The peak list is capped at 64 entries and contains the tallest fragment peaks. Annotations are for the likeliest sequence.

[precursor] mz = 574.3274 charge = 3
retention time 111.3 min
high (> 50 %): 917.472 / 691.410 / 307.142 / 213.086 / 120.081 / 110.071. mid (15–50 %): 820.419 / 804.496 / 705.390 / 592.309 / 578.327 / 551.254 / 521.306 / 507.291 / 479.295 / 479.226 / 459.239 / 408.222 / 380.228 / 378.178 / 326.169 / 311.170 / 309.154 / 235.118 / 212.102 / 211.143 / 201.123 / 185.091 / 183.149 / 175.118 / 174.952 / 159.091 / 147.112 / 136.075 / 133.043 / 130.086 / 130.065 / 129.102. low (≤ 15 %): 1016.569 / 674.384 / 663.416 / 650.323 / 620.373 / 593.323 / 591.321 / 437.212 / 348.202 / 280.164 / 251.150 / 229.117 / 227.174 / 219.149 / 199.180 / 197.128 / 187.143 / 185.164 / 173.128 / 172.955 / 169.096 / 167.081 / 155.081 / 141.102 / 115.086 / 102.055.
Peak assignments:
147.112,y1
307.142,y2
378.178,y3
479.226,y4
592.309,y5
705.390,y6
820.419,y7
917.472,y8
459.239,y8 2+
211.143,b2
521.306,b5
620.373,b6
691.410,b7
804.496,b8
1016.569,b10
129.102,y1-H2O
130.086,y1-NH3
674.384,b7-NH3
183.149,a2
663.416,a7
309.154,internal PPN
311.170,internal PNV
326.169,internal IPD
408.222,internal PPNV
507.291,internal PPNVV
578.327,internal PPNVVA
133.043,immonium C(cam)
Interpretation: LPPNVVAIPDLLTAC(cam)K, probability 0.99
Mods: carbamidomethylation on C15
Chemical formula: C78H133N19O22S
Backbone bonds with an ion: 12 of 15
From protein: Glycerol-3-phosphate dehydrogenase [NAD(+)] (Bm13970, A0A1I9G4K6)
Residues: 91-106
Residues the ladder does not order: L1-P2, P3-V5

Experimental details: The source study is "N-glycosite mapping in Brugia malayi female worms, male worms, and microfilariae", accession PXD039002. Sample: Brugia malayi. Recorded for this sample: material: microfilariae; time: microfilariae; treatment: PNGase F deglycosylation in 18O water; extract: total tryptic peptides (no enrichment). Digestion protease: trypsin. Tandem mass spectra were obtained on Q Exactive by means of HCD fragmentation.